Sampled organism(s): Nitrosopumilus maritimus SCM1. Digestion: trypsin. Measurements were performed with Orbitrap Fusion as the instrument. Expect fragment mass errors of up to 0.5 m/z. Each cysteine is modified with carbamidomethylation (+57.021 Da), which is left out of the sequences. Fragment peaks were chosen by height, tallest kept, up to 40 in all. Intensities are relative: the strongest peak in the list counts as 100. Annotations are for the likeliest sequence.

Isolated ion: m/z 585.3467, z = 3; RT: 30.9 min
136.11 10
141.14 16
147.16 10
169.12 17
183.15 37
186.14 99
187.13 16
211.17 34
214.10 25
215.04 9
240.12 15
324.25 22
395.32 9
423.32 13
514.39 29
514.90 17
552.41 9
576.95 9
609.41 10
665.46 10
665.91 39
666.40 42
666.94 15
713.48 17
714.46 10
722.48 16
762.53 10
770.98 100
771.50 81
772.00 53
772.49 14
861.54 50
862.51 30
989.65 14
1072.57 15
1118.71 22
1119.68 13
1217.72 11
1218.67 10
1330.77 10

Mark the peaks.
* 147.16 = y(1)
* 665.46 = y(6)
* 861.54 = y(8)
* 989.65 = y(9)
* 1118.71 = y(10)
* 1217.72 = y(11)
* 609.41 = y(11)^2
* 1330.77 = y(12)
* 665.91 = y(12)^2
* 722.48 = y(13)^2
* 770.98 = y(14)^2
* 514.39 = y(14)^3
* 214.10 = b(2)
* 713.48 = y(13)-18^2
* 186.14 = a(2)
* 862.51 = y(8) 13C
* 1119.68 = y(10) 13C
* 1218.67 = y(11) 13C

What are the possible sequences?
NVPILVEKPVGFNSIK 99%

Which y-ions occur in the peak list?
y1, y6, y8, y9, y10, y11, y12, y13 and y14.

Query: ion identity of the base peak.
m/z 770.98 is due to y(14)^2, that is, the last 14 residues (PILVEKPVGFNSIK), charge 2+.

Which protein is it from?
Oxidoreductase domain protein (Nmar_0171, A9A1U6), residues 76 to 91.